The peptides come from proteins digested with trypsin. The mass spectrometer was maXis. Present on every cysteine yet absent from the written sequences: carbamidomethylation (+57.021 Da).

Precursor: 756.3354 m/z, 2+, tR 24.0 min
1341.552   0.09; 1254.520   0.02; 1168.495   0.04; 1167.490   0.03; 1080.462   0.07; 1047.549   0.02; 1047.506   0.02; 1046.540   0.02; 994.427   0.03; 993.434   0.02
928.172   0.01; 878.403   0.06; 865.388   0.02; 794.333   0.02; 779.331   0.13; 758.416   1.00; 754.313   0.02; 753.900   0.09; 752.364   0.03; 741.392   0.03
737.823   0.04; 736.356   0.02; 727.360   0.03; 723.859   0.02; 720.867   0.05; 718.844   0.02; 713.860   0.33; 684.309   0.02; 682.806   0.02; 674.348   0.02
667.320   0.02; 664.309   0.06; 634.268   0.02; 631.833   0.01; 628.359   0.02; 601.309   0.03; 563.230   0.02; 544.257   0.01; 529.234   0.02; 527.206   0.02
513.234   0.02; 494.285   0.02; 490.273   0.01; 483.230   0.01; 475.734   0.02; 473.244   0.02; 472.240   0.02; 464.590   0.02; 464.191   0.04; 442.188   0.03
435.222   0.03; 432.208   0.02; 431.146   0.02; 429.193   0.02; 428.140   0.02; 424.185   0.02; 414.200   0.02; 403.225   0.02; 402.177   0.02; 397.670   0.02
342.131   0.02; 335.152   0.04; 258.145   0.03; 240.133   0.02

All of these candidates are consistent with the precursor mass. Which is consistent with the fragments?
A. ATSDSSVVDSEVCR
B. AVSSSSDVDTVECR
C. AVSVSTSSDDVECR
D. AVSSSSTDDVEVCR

B

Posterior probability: 99%
Labelled peaks:
mz,ion
240.133,b3-H2O
258.145,b3
335.152,y2
414.200,b5-H2O
432.208,b5
464.191,y3
634.268,b7
664.309,y5
779.331,y6
878.403,y7
993.434,y8
1080.462,y9
1167.490,y10
1168.495,y10 13C
1254.520,y11
1341.552,y12